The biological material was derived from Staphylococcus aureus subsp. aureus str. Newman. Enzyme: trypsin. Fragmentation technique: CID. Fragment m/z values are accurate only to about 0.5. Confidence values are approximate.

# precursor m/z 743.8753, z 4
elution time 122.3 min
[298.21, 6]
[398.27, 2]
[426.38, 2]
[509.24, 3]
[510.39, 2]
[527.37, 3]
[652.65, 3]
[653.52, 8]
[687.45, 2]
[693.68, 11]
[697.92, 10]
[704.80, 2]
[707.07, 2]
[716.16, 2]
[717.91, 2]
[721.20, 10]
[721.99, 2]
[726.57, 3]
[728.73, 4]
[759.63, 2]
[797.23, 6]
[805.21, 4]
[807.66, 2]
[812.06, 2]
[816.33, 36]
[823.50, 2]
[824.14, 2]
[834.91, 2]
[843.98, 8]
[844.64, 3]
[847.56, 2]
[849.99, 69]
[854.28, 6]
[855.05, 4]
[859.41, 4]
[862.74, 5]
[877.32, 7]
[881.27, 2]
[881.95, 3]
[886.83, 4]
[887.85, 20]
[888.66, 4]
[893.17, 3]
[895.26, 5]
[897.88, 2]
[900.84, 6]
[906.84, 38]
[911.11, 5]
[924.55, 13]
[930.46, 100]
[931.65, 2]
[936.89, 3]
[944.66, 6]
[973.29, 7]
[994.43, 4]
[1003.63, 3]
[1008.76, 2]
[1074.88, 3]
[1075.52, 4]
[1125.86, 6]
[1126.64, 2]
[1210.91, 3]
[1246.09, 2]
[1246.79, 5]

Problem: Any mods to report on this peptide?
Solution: Yes. The peptide carries the following: a heavy SILAC label on R28.

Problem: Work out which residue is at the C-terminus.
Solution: The residue is arginine (R).

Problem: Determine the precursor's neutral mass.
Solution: Take the m/z, subtract 1.00728, multiply what remains by 4, and you get 2971.472 Da.

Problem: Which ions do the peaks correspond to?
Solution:
298.21: y2
653.52: y11++
897.88: y16++
721.20: y19+++
816.33: y22+++
849.99: y23+++
887.85: y24+++
906.84: y25+++
426.38: b5
527.37: b6
843.98: y23-H2O+++
509.24: b6-H2O

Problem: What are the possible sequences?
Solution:
1. ALAGLTGLDTHQADDGMPLVMLHTTDLR[Label:13C(6)15N(4)] - very strong, 99%

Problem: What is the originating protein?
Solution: ribonucleoside-diphosphate reductase (nrdF, A0A0H3K6R4), residues 53 to 80.

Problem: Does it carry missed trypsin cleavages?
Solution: No missed sites.